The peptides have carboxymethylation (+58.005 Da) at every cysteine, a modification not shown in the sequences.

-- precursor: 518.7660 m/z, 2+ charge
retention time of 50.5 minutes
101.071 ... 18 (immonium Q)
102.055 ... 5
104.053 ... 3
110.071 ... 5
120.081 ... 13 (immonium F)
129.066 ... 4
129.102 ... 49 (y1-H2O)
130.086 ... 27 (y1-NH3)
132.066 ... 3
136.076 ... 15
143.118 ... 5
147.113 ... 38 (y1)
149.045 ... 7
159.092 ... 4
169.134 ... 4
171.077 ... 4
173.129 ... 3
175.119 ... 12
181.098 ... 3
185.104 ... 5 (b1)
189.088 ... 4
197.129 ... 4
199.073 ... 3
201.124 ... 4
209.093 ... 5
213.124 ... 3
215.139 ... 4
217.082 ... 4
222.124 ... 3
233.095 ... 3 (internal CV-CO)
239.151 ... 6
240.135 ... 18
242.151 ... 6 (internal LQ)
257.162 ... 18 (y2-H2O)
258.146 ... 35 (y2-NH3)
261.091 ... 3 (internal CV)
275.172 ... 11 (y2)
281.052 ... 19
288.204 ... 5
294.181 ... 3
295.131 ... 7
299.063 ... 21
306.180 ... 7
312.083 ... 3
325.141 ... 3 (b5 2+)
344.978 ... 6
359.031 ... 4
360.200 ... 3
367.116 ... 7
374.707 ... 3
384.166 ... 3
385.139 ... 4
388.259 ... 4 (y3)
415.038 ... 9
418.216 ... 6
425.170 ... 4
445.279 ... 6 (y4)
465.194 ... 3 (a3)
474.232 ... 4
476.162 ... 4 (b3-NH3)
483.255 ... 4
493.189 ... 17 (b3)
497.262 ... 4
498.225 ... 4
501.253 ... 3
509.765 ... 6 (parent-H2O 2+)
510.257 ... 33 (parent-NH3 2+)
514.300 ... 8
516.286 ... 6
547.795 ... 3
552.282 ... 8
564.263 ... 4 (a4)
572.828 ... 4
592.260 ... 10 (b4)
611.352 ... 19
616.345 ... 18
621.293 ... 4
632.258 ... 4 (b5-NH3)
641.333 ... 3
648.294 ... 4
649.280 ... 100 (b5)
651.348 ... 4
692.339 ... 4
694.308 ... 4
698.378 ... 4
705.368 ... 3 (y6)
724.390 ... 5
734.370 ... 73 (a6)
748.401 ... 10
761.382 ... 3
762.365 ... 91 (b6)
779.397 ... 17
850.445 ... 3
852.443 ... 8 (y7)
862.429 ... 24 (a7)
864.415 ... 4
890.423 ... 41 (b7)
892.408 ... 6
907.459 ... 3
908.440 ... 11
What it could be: {"(+27.99)-RFCVGLQK": "85%"}
PTMs: formylation on the N-terminus; Molecular formula: C45H73N13O13S; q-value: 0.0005; Measured neutral mass: 1035.517 Da

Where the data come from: The sample derives from Sus scrofa. Conditions of this sample: material: vocal fold; treatment: decellularized. Protease for the digest: trypsin. Source instrument: Orbitrap Fusion.